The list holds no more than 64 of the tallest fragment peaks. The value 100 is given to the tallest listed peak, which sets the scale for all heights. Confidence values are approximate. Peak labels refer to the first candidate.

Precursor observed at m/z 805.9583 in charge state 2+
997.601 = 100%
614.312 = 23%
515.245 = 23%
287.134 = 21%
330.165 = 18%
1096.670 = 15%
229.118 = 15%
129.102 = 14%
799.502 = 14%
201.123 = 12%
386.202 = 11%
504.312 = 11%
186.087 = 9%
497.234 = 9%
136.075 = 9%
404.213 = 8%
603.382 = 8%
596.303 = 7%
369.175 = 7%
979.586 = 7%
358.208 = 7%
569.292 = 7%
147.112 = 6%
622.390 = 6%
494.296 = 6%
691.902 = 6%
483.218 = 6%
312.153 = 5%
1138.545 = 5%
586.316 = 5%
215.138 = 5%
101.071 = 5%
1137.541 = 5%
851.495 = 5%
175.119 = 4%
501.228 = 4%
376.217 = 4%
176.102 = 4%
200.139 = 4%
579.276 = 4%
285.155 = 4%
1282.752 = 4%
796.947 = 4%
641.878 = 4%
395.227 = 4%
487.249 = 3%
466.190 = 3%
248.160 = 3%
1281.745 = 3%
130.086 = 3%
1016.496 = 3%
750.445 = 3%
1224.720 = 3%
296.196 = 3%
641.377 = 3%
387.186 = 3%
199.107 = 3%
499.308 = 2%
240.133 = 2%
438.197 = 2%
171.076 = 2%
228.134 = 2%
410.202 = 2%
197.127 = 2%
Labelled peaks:
147.112	y1 +K
248.160	y2 +T
376.217	y3 +Q
504.312	y4 +K
603.382	y5 +V
799.502	y7 +PV
997.601	y9 +PT
499.308	y9++
1096.670	y10 +V
1224.720	y11 +Q
1281.745	y12 +G
641.377	y12++
691.902	y13++ +T
229.118	b2 +DL
330.165	b3 +T
387.186	b4 +G
515.245	b5 +Q
614.312	b6 +V
129.102	y1-H2O
130.086	y1-NH3
358.208	y3-H2O
979.586	y9-H2O
312.153	b3-H2O
369.175	b4-H2O
497.234	b5-H2O
596.303	b6-H2O
201.123	a2
487.249	a5
586.316	a6
796.947	precursor-H2O++
186.087	int. GQ
197.127	int. VP
199.107	int. PT
200.139	int. QV-CO
215.138	int. LT
228.134	int. QV
285.155	int. GQV
287.134	int. TGQ
296.196	int. PVV
386.202	int. TGQV
395.227	int. VPTP
494.296	int. PTPVV
622.390	int. PTPVVK
101.071	imm Q
641.878	y12++ M+1
1282.752	y12 M+1
Top hit: DLTGQVPTPVVKQTK
Match probability: 99%
Lower-ranked matches: -
PTMs: none
Elemental formula: C71H123N19O23
Error: -1.2 ppm
Matched intensity: 85%
Bonds covered: 11 of 14
Species: Homo sapiens
Order not fixed by the main ion series: D1-L2, P7-T8, P9-V10

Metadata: Taxonomy: Homo sapiens. Experimental condition: method: strong cation exchange fractionation; extract: strong cation exchange peptide fraction; fraction: SCX fraction 3. Proteolysis was carried out with trypsin. For these spectra the fragmentation method was HCD.